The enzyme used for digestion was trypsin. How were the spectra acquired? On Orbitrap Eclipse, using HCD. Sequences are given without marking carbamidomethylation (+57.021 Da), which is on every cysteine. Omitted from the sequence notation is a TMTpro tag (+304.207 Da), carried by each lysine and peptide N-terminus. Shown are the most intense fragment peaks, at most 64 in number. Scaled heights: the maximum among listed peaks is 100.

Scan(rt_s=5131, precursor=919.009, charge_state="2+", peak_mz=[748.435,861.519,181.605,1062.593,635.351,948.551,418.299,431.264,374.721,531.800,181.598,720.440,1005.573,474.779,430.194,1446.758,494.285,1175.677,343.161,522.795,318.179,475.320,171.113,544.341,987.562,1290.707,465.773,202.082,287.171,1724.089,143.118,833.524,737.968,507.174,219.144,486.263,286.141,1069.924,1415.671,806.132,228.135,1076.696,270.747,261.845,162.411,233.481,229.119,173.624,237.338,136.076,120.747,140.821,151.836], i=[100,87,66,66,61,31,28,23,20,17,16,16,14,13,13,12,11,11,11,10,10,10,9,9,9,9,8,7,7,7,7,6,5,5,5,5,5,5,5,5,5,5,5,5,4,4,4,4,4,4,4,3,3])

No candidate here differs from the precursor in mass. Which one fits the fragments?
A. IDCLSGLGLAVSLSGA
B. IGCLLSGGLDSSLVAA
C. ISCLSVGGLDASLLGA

Select B (IGCLLSGGLDSSLVAA). b and y ions that find a matching peak: 1 for A, 10 for B and 1 for C.

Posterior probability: 99%
Peak assignments: b4 at 748.44; b5 at 861.52; b8 at 1062.59; b3 at 635.35; b6 at 948.55; b1 at 418.30; a4 at 720.44; b7 at 1005.57; b12-H2O at 1446.76; b9 at 1175.68; int(GGLD) at 343.16; b2 at 475.32; int(GL) at 171.11; b7-H2O at 987.56; b10 at 1290.71; int(SGG) at 202.08; int(GL-CO) at 143.12; a5 at 833.52; int(GLD) at 286.14; int(GGL) at 228.14; int(LD) at 229.12